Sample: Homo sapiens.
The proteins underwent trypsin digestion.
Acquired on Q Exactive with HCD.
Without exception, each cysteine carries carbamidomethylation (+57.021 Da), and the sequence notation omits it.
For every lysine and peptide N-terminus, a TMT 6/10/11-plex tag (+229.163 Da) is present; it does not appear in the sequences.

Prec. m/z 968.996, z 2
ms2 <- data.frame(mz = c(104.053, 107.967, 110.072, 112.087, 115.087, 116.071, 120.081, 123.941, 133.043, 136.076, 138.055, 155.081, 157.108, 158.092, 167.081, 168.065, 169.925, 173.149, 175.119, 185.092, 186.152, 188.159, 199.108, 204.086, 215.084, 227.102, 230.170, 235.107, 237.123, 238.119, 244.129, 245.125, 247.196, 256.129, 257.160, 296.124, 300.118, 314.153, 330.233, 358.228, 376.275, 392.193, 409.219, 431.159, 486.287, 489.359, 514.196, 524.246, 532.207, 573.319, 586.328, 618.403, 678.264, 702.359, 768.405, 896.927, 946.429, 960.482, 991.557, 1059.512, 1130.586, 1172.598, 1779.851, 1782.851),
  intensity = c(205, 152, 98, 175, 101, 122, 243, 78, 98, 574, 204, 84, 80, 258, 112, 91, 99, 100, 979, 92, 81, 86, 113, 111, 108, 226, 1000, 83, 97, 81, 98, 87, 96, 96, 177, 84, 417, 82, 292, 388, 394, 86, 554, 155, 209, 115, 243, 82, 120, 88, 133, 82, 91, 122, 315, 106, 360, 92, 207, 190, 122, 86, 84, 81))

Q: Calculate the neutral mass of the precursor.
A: With 1.00728 as the proton mass, (m/z − 1.00728) × 2 = 1935.977 Da.

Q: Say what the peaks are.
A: 175.119 -> y1, 409.219 -> y3, 524.246 -> y4, 991.557 -> y8, 358.228 -> b1, 486.287 -> b2, 573.319 -> b3, 702.359 -> b4, 946.429 -> b6, 1059.512 -> b7, 1172.598 -> b8, 157.108 -> y1-18, 158.092 -> y1-17, 245.125 -> y2-17, 392.193 -> y3-17, 330.233 -> a1, 960.482 -> precursor-17(2+), 112.087 -> imm. R-17, 120.081 -> imm. F, 230.170 -> tag ion

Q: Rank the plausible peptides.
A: QQSEEDLLLQDFSR
ID confidence: 99%

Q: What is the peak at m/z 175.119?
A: m/z 175.119 is y1: the last residue (R), charge 1+.